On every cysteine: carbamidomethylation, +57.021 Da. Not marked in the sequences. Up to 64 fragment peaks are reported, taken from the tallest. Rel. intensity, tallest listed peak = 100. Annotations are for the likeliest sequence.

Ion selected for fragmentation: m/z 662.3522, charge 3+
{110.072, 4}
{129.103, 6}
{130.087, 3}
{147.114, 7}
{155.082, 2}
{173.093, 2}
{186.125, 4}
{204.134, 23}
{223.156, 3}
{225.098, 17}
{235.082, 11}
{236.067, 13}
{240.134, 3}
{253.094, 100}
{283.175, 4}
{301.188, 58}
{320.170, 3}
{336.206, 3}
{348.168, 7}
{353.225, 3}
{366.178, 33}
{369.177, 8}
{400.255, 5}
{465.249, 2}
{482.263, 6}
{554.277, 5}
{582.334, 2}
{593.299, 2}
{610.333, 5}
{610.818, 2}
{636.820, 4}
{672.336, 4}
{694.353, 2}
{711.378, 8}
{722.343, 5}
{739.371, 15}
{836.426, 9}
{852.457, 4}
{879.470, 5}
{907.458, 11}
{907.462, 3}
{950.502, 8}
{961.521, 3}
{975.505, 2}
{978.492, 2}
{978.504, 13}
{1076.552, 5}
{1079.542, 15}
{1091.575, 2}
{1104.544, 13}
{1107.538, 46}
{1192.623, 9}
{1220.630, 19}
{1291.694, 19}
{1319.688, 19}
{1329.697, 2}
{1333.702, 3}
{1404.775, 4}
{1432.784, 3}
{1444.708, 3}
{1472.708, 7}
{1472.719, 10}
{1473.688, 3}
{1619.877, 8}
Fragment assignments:
- 147.114: y1
- 204.134: y2
- 301.188: y3
- 400.255: y4
- 1619.877: y15
- 253.094: b2
- 366.178: b3
- 975.505: b8
- 1104.544: b9
- 636.820: b11 2+
- 672.336: b12 2+
- 1472.708: b13
- 129.103: y1-H2O
- 130.087: y1-NH3
- 186.125: y2-H2O
- 283.175: y3-H2O
- 235.082: b2-H2O
- 348.168: b3-H2O
- 225.098: a2
- 1076.552: a9
- 155.082: PG internal
- 240.134: PAA internal
- 369.177: EPAA internal
- 482.263: PAAEI internal
- 610.333: PVREQ internal
- 739.371: PVREQE internal
- 110.072: Imm-H
Rank 1: DHIPVREQEPAAEIVPGK
Confidence: 0.99
Elemental formula: C87H141N25O28 | Monoisotopic mass: 1984.0378 Da | Mass error: -1.5 ppm | Matched intensity: 57% | Cleavages seen: 11 of 17 | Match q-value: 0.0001

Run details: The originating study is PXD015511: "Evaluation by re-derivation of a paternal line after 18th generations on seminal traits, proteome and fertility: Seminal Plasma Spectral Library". Biological source: Oryctolagus cuniculus. Sample conditions: strain: paternal line R; material: seminal plasma; extract: 1D SDS-PAGE gel slices, in-gel trypsin digest. Enzymatic digestion was performed using trypsin. Mass spectrometer used: TripleTOF 5600.